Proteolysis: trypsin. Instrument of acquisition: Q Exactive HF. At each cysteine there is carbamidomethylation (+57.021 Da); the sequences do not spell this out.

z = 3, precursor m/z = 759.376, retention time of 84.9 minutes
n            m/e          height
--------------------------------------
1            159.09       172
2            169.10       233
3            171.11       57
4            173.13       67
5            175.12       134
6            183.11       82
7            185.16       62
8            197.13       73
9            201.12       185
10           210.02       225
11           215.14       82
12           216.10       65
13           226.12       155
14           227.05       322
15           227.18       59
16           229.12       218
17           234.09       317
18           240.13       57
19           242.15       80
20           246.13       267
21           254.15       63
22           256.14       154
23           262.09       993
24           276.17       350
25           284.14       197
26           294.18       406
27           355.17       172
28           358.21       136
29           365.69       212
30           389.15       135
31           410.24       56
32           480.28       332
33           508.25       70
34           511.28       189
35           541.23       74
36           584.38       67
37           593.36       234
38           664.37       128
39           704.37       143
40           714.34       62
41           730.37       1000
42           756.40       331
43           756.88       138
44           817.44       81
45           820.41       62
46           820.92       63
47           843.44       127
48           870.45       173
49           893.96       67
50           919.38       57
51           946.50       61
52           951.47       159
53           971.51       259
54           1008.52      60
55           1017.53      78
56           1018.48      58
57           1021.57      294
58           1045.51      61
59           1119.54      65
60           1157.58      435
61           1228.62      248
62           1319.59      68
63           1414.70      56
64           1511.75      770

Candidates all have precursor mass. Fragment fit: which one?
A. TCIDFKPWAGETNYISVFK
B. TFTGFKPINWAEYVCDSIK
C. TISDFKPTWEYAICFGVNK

Choice A, TCIDFKPWAGETNYISVFK. Matched b and y ions stand at 13 for A, 0 for B and 1 for C.

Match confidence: 0.99
Annotation: 159.09 [imm(W)]; 197.13 [y3++]; 234.09 [a2]; 262.09 [b2]; 276.17 [y2-H2O]; 294.18 [y2]; 355.17 [internal PWA]; 389.15 [internal CID]; 480.28 [y4]; 593.36 [y5]; 893.96 [y15++]; 951.47 [y16++]; 971.51 [y8]; 1119.54 [b9]; 1157.58 [y10]; 1228.62 [y11]; 1414.70 [y12]; 1511.75 [y13]